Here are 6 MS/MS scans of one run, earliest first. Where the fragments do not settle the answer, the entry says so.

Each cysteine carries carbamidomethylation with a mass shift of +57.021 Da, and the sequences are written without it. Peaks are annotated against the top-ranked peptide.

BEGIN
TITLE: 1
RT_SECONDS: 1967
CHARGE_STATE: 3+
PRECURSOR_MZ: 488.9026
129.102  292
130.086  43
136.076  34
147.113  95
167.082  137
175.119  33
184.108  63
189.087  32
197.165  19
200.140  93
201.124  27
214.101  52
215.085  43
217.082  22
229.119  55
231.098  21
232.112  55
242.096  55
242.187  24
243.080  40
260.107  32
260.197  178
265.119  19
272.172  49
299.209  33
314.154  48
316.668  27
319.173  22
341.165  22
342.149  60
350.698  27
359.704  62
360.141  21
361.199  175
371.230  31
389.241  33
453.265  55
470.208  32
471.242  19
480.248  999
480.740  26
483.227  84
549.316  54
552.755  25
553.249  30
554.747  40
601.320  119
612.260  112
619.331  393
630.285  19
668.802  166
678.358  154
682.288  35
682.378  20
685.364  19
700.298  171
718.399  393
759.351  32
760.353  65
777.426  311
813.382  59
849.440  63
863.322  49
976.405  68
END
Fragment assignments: 175.119 y(1), 361.199 y(2), 316.668 y(4)^2, 554.747 y(8)^2, 612.260 y(9)^2, 668.802 y(10)^2, 242.187 b(2), 552.755 b(9)^2, 483.227 precursor-NH3^3
Sequence: KLDEMTDRDWR (confidence 90%)
Cleavages seen: 6 of 10
Taxon: Cricetulus griseus
Neutral mass: 1463.686 Da
Looks chimeric with: QMVETELK (2+), giving 147.113 y(1), 260.107 b(2), 260.197 y(2), 389.241 y(3), 619.331 y(5), 718.399 y(6), 849.440 y(7)

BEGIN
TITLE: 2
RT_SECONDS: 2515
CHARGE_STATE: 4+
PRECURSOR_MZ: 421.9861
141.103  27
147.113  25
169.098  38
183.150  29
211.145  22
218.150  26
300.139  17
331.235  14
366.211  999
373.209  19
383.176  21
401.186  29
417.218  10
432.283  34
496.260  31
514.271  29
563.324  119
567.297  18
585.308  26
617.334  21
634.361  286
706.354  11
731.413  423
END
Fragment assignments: 147.113 y(1), 331.235 y(3), 432.283 y(4), 366.211 b(7)^2, 141.103 PA-CO internal, 169.098 PA internal
Sequence: HVVPAQVHVNGDTALK (confidence 30%); alternatively TFVHVVPAKPEGTFR (confidence 25%); alternatively other (confidence 45%)
Neutral mass: 1683.915 Da
Looks chimeric with: IPAMTIAK (2+), giving 211.145 b(2), 218.150 y(2), 514.271 b(5), 563.324 y(5), 634.361 y(6), 731.413 y(7)

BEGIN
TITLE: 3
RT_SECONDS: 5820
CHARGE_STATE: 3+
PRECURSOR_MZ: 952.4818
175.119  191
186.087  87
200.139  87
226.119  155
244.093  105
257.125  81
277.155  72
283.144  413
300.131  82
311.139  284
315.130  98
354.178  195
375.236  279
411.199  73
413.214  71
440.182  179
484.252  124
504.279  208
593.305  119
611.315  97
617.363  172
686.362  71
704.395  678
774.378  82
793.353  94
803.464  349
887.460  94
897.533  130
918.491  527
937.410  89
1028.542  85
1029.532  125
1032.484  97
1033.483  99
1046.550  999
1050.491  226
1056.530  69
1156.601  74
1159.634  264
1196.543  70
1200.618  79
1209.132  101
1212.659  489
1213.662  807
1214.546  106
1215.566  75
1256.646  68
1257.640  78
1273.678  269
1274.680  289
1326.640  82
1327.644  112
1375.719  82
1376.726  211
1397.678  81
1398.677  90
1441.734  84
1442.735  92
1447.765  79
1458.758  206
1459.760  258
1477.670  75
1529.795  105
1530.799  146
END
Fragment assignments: 175.119 y(1), 375.236 y(3), 504.279 y(4), 617.363 y(5), 704.395 y(6), 803.464 y(7), 918.491 y(8), 1046.550 y(9), 1159.634 y(10), 1273.678 y(11), 1458.758 y(13), 1529.795 y(14), 311.139 b(2), 440.182 b(3), 793.353 b(6), 937.410 b(8), 1050.491 b(9), 1326.640 b(11), 1397.678 b(12), 1028.542 y(9)-H2O, 1029.532 y(9)-NH3, 1256.646 y(11)-NH3, 1441.734 y(13)-NH3, 1032.484 b(9)-H2O, 283.144 a(2), 186.087 QG internal, 226.119 PQ internal, 244.093 QD internal, 257.125 QQ internal, 277.155 IY internal, 300.131 GQN internal, 354.178 PQQ internal, 411.199 PQQG internal, 413.214 GQNI internal, 484.252 QNIQ internal, 611.315 PQQGSI internal, 1033.483 b(9)-H2O M+1, 1257.640 y(11)-NH3 M+1, 1274.680 y(11) M+1, 1327.644 b(11) M+1, 1398.677 b(12) M+1, 1442.735 y(13)-NH3 M+1, 1459.760 y(13) M+1, 1530.799 y(14) M+1
Sequence: FYEPQQGSIYLAGQNIQDVSLESLR (confidence 99%)
Cleavages seen: 17 of 24
Taxon: Cricetulus griseus
Neutral mass: 2854.424 Da

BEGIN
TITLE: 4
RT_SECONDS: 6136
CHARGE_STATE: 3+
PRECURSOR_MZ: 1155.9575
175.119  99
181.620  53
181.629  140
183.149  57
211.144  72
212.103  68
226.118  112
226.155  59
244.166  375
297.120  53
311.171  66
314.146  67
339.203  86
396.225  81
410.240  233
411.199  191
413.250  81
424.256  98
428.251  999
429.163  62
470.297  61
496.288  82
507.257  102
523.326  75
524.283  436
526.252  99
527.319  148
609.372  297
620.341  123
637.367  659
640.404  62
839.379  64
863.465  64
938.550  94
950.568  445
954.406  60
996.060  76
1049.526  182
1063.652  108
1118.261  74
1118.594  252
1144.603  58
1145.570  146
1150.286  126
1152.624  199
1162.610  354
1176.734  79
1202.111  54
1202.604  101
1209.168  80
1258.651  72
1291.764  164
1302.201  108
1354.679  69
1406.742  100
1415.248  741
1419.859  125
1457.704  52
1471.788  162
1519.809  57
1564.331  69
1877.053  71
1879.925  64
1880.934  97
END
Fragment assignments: 244.166 y(2), 428.251 y(4), 527.319 y(5), 640.404 y(6), 950.568 y(9), 1063.652 y(10), 1176.734 y(11), 1291.764 y(12), 1419.859 y(13), 938.550 y(19)^2, 996.060 y(20)^2, 1152.624 y(23)^2, 1209.168 y(24)^2, 1302.201 y(26)^2, 1415.248 y(28)^2, 1471.788 y(29)^2, 1564.331 y(31)^2, 1118.261 y(33)^3, 211.144 b(2), 339.203 b(3), 396.225 b(4), 524.283 b(5), 637.367 b(6), 863.465 b(8), 1049.526 b(10), 1162.610 b(11), 1145.570 b(23)^2, 1202.111 b(24)^2, 1258.651 b(25)^2, 1519.809 b(30)^2, 226.155 y(2)-H2O, 410.240 y(4)-H2O, 523.326 y(10)-H2O^2, 1406.742 y(28)-NH3^2, 507.257 b(5)-NH3, 620.341 b(6)-NH3, 1144.603 b(11)-H2O, 183.149 a(2), 496.288 a(5), 609.372 a(6), 1150.286 precursor-NH3^3, 212.103 PN internal, 226.118 PQ internal, 311.171 PNV internal, 314.146 QGQ internal, 411.199 PQGQ internal, 424.256 LPNV internal, 429.163 PTDD internal, 470.297 IKDL internal, 526.252 PEGEL internal, 1118.594 y(33)^3 M+1, 1202.604 b(24)^2 M+1
Sequence: LPQGQLPEGELPTDDAGGASIKDLLPNVLVPSPK (confidence 98%)
Cleavages seen: 20 of 33
Neutral mass: 3464.851 Da

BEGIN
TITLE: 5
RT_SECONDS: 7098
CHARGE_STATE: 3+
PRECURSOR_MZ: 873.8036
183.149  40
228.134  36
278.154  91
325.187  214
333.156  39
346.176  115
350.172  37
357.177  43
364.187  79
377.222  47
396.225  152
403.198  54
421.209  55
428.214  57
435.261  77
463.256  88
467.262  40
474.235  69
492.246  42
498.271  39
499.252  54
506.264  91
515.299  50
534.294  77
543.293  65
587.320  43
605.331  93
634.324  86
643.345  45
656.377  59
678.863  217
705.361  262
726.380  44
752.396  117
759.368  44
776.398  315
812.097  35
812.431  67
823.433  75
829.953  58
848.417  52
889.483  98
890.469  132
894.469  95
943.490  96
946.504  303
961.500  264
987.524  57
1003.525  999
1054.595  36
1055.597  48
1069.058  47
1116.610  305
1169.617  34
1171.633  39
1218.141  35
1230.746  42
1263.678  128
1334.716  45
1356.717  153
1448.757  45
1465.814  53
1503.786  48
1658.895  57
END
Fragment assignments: 278.154 y(2), 377.222 y(3), 506.264 y(4), 634.324 y(5), 705.361 y(6), 776.398 y(7), 889.483 y(8), 946.504 y(9), 1003.525 y(10), 1116.610 y(11), 1263.678 y(12), 1334.716 y(13), 1448.757 y(14), 1658.895 y(16), 829.953 y(16)^2, 364.187 b(3), 463.256 b(4), 534.294 b(5), 605.331 b(6), 890.469 b(9), 961.500 b(10), 1171.633 b(12), 1356.717 b(14), 1503.786 b(15), 346.176 b(3)-H2O, 587.320 b(6)-H2O, 759.368 b(8)-H2O, 943.490 b(10)-H2O, 435.261 a(4), 228.134 IN internal, 325.187 PIN internal, 333.156 NAF internal, 350.172 SYV internal, 357.177 QEV internal, 396.225 APIN internal, 421.209 SYVA internal, 428.214 AQEV internal, 543.293 PINAF internal, 656.377 PINAFI internal
Sequence: LSYVAAGDLAPINAFIGGLAAQEVMK (confidence 99%)
Cleavages seen: 19 of 25
Taxon: Cricetulus griseus
Neutral mass: 2618.389 Da

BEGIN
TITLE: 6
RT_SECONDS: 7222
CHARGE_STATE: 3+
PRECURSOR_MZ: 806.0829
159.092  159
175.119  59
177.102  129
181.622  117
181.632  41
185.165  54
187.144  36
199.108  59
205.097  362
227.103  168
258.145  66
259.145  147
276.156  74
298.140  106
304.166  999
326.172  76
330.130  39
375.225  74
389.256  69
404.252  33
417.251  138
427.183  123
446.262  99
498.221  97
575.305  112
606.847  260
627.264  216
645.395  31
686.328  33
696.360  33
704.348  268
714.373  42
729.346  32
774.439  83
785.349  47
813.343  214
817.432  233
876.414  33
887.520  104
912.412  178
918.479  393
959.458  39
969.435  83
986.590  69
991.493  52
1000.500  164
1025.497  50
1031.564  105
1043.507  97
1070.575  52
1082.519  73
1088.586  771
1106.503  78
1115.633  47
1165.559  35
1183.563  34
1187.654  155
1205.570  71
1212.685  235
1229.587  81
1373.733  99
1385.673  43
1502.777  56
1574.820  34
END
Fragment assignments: 276.156 y(2), 375.225 y(3), 446.262 y(4), 575.305 y(5), 704.348 y(6), 817.432 y(7), 918.479 y(8), 1031.564 y(9), 1088.586 y(10), 1187.654 y(11), 1373.733 y(12), 1502.777 y(13), 1000.500 y(18)^2, 205.097 b(2), 304.166 b(3), 417.251 b(4), 1043.507 b(10), 1229.587 b(11), 1385.673 b(13), 258.145 y(2)-H2O, 1070.575 y(10)-H2O, 991.493 y(18)-H2O^2, 1025.497 b(10)-H2O, 177.102 a(2), 389.256 a(4), 199.108 PE-CO internal, 227.103 PE internal, 298.140 PEA internal, 330.130 EAE internal, 427.183 PEAE internal, 498.221 PEAEA internal, 627.264 PEAEAE internal, 159.092 imm(W)
Sequence: GFVIPEAEAEWVGLTLEEAVEK (confidence 99%)
Cleavages seen: 15 of 21
Taxon: Cricetulus griseus
Neutral mass: 2415.227 Da

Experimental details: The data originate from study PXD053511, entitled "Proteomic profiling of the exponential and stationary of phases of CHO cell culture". Sample origin: Cricetulus griseus. Recorded for this sample: strain: CHO-K1GS (non-antibody producing); material: cell pellet; medium: CD FortiCHO with 4 mM L-glutamine; treatment: cycloheximide before harvest; dose: 100 µg/ml for 5 min; time: 96 h (exponential phase). Proteolysis: trypsin. The spectra come from Orbitrap Eclipse, and fragmentation was by HCD.